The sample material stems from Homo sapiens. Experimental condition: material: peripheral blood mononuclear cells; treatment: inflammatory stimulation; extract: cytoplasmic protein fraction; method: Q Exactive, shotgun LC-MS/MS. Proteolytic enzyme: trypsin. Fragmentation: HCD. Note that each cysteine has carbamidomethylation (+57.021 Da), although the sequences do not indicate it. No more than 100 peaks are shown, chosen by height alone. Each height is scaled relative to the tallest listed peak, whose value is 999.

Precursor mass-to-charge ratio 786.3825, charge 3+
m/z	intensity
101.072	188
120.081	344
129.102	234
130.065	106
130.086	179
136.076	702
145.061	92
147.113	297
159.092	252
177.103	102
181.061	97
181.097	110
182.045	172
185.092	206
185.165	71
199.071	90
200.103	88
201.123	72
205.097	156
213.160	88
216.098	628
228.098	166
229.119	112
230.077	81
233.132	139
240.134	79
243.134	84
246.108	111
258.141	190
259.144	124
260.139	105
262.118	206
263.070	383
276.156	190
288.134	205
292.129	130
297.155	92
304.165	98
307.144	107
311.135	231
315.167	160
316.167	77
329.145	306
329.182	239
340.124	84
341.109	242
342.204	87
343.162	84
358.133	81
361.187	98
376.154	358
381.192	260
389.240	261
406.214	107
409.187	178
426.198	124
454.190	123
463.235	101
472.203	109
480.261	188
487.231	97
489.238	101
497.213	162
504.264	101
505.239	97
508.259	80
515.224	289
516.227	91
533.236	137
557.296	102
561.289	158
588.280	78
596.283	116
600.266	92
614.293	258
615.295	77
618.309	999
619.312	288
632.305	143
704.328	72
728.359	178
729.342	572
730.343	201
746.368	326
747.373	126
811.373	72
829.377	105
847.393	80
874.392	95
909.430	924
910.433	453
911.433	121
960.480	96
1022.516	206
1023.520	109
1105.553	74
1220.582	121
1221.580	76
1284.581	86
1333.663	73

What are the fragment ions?
618.31 -> y6, 909.43 -> y8, 136.08 -> immonium Y, 216.10 -> int(SQ), 729.34 -> y7-NH3, 910.43 -> y8 13C, 263.07 -> int(DM[Oxidation]), 376.15 -> int(LDM[Oxidation]), 746.37 -> y7, 329.15 -> b4-H2O, 147.11 -> y1, 515.22 -> b5-H2O, 619.31 -> y6 13C, 389.24 -> y3, 614.29 -> b6-H2O, 159.09 -> immonium W, 329.18 -> int(SQI), 129.10 -> y1-H2O, 1022.52 -> y9, 288.13 -> int(TW), 730.34 -> y7-NH3 13C, 276.16 -> y2, 101.07 -> immonium Q, 130.09 -> y1-NH3, 728.36 -> y7-H2O, 228.10 -> b3-H2O, 315.17 -> int(VSQ), 561.29 -> y5, 632.31 -> b6, 533.24 -> b5, 292.13 -> int(YQ), 747.37 -> y7 13C, 911.43 -> y8 13C2, 1220.58 -> y11-CH4SO, 229.12 -> int(LD), 246.11 -> b3, 1023.52 -> y9 13C, 260.14 -> int(TW-CO), 829.38 -> b8-H2O, 504.26 -> y4, 489.24 -> int(ILDM[Oxidation]), 505.24 -> a5, 960.48 -> b9, 297.16 -> int(VSQ-H2O), 145.06 -> b2, 516.23 -> b5-H2O 13C, 342.20 -> int(ILD), 1284.58 -> y11, 343.16 -> int(GGDL), 243.13 -> int(LE), 358.13 -> int(QGGD), 230.08 -> int(GGD), 847.39 -> b8, 316.17 -> int(VSQ) 13C, 615.30 -> b6-H2O 13C, 1221.58 -> y11-CH4SO 13C, 1105.55 -> y10-CH4SO, 1333.66 -> y12-CH4SO, 201.12 -> int(LD-CO)

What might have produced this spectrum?
SGTTWVSQILDM[Oxidation]IYQGGDLEK (0.99)